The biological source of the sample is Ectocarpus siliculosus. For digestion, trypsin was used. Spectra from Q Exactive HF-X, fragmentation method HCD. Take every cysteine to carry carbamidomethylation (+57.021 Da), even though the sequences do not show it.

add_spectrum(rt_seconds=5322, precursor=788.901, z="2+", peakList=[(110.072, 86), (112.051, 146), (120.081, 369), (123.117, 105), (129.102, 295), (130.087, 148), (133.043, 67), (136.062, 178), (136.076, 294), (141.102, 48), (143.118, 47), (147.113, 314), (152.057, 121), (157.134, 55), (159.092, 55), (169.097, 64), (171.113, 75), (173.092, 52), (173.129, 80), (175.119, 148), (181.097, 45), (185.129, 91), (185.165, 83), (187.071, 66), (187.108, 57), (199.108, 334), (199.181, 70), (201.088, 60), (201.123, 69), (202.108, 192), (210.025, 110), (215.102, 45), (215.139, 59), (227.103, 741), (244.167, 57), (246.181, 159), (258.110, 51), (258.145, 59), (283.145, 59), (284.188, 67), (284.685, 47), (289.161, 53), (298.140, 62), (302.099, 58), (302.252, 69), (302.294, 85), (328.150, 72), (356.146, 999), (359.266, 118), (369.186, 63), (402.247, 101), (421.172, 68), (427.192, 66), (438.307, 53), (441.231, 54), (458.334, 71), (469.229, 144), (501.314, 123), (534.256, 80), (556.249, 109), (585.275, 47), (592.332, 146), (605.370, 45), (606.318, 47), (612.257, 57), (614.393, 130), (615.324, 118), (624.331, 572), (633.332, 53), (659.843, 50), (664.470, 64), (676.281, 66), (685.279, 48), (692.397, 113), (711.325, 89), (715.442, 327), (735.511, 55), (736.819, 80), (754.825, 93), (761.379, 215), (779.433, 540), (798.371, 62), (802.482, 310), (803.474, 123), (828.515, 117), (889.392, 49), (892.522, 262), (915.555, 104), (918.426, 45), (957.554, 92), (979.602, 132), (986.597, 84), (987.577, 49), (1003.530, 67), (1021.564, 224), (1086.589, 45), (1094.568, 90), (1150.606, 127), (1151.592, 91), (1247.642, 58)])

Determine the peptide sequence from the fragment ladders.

Given a precursor m/z of 788.901 and a charge of 2+, the neutral mass equals 1575.787 Da.

y series from the C-terminal end, starting value H2O + H+ (19.018):
y1 147.113: +128.095 = K
y2 246.181: +99.068 = V
y3 359.266: +113.085 = L/I
y4 458.334: +99.068 = V
y5 605.370: +147.036 = M(+15.99)
y6 692.397: +87.027 = S
y7 779.433: +87.036 = S
y8 892.522: +113.089 = L/I
y9 1021.564: +129.042 = E
y10 1150.606: +129.042 = E
y11 1247.642: +97.036 = P
Subtract the last y ion from the whole peptide (MH+): 329.15 = a stretch that the mass alone does not identify

Reading from the N-terminal end, the b series starts at a proton (1.007):
b 427.192: +426.185 = a stretch that the mass alone does not identify
b 556.249: +129.057 = E
b 685.279: +129.030 = E
b 798.371: +113.092 = L/I

What the steps support is [329.15]PEELSSM[Oxidation]VLVK; they leave the rest open. L = Leu or Ile.

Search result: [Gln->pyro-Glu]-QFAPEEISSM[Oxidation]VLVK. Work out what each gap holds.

329.15 Da is [Gln->pyro-Glu]-QFA, whose residues add up to 329.138.
Peptide mass: 1575.785 Da (calculated).

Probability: 0.99
Fragment ions:
- imm(F), 120.081
- y1-H2O, 129.102
- y1-NH3, 130.087
- y1, 147.113
- y2, 246.181
- int. APE, 298.140
- int. PEE, 356.146
- y3, 359.266
- b4, 427.192
- y4, 458.334
- int. PEEI, 469.229
- b5, 556.249
- y11-CH4SO(2+), 592.332
- y5, 605.370
- y11-H2O(2+), 615.324
- y11(2+), 624.331
- y12(2+), 659.843
- b6, 685.279
- y6, 692.397
- y7, 779.433
- b7, 798.371
- y8-CH4SO, 828.515
- y8, 892.522
- y9-H2O, 1003.530
- y9, 1021.564
- y10, 1150.606
- y11, 1247.642